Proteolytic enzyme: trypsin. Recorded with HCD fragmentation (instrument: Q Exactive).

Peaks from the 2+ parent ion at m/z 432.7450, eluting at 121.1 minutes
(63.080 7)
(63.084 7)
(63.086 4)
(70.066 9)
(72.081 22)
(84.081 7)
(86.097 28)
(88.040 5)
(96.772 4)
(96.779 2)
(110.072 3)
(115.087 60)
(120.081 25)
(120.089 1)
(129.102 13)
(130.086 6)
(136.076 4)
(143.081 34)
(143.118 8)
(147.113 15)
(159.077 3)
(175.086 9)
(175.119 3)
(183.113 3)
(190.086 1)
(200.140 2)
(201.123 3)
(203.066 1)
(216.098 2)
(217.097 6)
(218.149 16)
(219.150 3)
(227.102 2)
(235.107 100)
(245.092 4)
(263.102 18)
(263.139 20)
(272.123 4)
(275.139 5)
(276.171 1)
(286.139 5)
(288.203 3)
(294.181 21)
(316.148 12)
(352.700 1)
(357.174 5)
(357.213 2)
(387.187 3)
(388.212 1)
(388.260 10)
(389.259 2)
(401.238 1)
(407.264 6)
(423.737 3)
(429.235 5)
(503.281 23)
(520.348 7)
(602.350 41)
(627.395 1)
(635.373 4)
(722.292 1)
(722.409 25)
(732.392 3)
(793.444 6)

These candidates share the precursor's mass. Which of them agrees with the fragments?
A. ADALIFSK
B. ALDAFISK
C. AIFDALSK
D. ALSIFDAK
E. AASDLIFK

E, peptide AASDLIFK. Per candidate, the matched b and y ions number 2 for A, 2 for B, 2 for C, 3 for D and 8 for E.

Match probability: 99%
Peak annotations: 147.11 -> y1, 294.18 -> y2, 407.26 -> y3, 520.35 -> y4, 635.37 -> y5, 722.41 -> y6, 793.44 -> y7, 143.08 -> b2, 129.10 -> y1-H2O, 130.09 -> y1-NH3, 276.17 -> y2-H2O, 352.70 -> y6-H2O^2+, 115.09 -> a2, 423.74 -> precursor-H2O^2+, 316.15 -> internal-SDL, 387.19 -> internal-ASDL, 429.24 -> internal-SDLI, 84.08 -> Imm-K-NH3, 86.10 -> Imm-L/I, 88.04 -> Imm-D, 120.08 -> Imm-F